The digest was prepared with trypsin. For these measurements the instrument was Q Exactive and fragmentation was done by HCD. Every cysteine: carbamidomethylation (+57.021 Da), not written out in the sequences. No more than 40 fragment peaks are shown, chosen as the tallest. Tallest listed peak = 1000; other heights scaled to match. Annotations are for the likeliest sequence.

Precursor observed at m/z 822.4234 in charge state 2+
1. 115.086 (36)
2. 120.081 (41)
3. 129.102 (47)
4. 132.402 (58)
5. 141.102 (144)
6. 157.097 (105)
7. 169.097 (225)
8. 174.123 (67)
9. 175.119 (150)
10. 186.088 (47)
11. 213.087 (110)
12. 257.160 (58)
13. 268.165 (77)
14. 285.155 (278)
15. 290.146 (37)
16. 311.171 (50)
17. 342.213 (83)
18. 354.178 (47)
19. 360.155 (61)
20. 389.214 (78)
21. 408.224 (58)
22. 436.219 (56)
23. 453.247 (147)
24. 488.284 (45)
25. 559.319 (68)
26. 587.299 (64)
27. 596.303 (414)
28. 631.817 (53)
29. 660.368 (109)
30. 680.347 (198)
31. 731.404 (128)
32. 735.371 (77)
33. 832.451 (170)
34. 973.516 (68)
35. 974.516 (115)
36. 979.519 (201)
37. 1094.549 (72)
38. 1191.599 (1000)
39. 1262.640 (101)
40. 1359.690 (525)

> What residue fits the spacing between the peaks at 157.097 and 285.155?
The separation is 128.058, consistent with glutamine (Q) at residue mass 128.059.

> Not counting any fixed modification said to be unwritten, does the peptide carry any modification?
No, nothing to report.

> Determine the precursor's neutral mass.
Evaluating 2 × (m/z − 1.00728) gives 1642.832 Da.

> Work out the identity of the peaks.
- y1 +R, 175.12
- y2 +D, 290.15
- y3 +V, 389.21
- y4 +V, 488.28
- y5 +A, 559.32
- y6 +T, 660.37
- y7 +A, 731.40
- y8 +T, 832.45
- y9 +F, 979.52
- y10 +D, 1094.55
- y11 +P, 1191.60
- y11 2+, 596.30
- y12 +A, 1262.64
- y12 2+, 631.82
- y13 +P, 1359.69
- y13 2+, 680.35
- b2 +VG, 157.10
- b3 +Q, 285.16
- b5 +PA, 453.25
- y11-H2O 2+, 587.30
- y14-H2O 2+, 735.37
- b5-NH3, 436.22
- a2, 129.10
- a3, 257.16
- internal-PA-CO, 141.10
- internal-PA, 169.10
- internal-GQ, 186.09
- internal-PD, 213.09
- internal-GQPA, 354.18
- internal-PDF, 360.16
- Imm-F, 120.08

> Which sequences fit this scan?
VGQPAPDFTATAVVDR
Confidence: very strong
Also possible: none found